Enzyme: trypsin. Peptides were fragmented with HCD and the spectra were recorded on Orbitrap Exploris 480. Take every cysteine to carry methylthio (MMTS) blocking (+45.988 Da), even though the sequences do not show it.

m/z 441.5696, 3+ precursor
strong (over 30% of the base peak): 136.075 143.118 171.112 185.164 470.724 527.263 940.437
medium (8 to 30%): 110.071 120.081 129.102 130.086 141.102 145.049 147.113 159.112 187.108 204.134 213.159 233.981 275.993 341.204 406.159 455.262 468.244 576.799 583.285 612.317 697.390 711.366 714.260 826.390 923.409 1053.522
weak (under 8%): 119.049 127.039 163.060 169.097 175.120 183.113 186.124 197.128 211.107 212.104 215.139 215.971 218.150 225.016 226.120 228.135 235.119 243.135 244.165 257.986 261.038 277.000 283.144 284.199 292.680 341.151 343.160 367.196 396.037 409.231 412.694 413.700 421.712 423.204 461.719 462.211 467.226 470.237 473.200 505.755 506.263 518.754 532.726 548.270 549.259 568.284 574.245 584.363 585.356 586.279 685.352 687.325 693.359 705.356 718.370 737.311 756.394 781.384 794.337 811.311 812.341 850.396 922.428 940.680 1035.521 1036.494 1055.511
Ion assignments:
y1-H2O+ 129.102
y1-NH3+ 130.086
Y immonium 136.075
a2+ 143.118
y1+ 147.113
b2+ 171.112
VI-CO internal 185.164
y2-H2O+ 186.124
y2-NH3+ 187.108
y2+ 204.134
VI internal 213.159
IN internal 228.135
AVI internal 284.199
IND internal 343.160
y3+ 367.196
y7++ 413.700
y8-H2O++ 461.719
y8-NH3++ 462.211
y4+ 468.244
b9-NH3++ 470.237
y8++ 470.724
NDKD internal 473.200
y9-NH3++ 518.754
y9++ 527.263
y10-NH3++ 568.284
y10++ 576.799
y11++ 612.317
y6-H2O+ 693.359
y6+ 711.366
y7+ 826.390
y8-H2O+ 922.428
y8-NH3+ 923.409
y8+ 940.437
y9-NH3+ 1036.494
y9+ 1053.522
Interpretation: VAVINDKDTYGK
Estimated confidence: confident, 99%
Modified residues: none
Error: -0.6 ppm
Backbone bonds with an ion: 10 of 11
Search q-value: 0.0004
Order taken from the database: K7-D8